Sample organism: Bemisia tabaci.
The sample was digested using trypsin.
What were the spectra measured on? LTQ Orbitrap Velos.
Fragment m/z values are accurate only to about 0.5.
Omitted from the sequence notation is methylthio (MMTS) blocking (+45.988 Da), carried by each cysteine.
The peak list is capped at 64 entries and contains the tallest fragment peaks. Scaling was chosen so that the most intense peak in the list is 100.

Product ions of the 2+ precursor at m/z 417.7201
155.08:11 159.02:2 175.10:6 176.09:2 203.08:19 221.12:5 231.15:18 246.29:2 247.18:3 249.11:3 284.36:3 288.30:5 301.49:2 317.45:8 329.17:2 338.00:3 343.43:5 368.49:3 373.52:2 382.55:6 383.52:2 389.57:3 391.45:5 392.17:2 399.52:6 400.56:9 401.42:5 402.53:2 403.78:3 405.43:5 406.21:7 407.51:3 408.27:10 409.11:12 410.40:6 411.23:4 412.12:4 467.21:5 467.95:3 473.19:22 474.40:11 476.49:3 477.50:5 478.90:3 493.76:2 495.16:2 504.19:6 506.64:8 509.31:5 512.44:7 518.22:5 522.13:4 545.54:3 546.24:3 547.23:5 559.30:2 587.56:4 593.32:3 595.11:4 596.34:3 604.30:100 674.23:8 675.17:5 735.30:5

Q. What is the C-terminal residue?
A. Arginine, written R.

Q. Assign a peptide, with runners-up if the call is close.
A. VMGMVAAR
Estimated confidence: high, 99%

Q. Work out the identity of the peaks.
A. 175.10 = y1 +R, 547.23 = y5, 604.30 = y6 +G, 735.30 = y7 +M, 231.15 = b2 +VM, 518.22 = b5 +GMV, 203.08 = a2

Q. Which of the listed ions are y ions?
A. y1, y5, y6 and y7.

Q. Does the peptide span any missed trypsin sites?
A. There are none.

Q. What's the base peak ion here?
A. m/z 604.30, ion y6, the last 6 residues (GMVAAR), charge 1+.